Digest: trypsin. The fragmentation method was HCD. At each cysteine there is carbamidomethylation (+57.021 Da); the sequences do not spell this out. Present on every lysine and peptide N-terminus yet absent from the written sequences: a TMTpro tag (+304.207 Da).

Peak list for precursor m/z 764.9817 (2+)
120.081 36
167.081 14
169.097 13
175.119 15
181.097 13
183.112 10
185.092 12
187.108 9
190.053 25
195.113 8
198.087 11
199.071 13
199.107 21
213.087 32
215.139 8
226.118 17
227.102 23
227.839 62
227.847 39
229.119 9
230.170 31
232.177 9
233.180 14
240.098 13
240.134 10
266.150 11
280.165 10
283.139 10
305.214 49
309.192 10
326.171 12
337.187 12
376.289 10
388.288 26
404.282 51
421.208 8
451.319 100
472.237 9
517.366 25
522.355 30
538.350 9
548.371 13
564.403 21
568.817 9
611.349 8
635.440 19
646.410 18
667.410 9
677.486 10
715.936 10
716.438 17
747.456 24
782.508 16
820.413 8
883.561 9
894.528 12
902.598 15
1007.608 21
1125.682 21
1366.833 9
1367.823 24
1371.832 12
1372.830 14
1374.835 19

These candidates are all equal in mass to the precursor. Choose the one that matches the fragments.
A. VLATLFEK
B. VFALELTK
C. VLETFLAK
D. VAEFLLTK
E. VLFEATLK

Select C (VLETFLAK). Match counts for b and y ions: 4 for A, 3 for B, 12 for C, 3 for D and 5 for E.

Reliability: 0.99
Peak labels: y1 451.319; b1 404.282; intact tag 305.214; immonium F 120.081; y2 522.355; b2 517.366; b4 747.456; b6 1007.608; y7 1125.682; y3 635.440; b3 646.410; y4 782.508; b5 894.528; a1 376.289; y5 883.561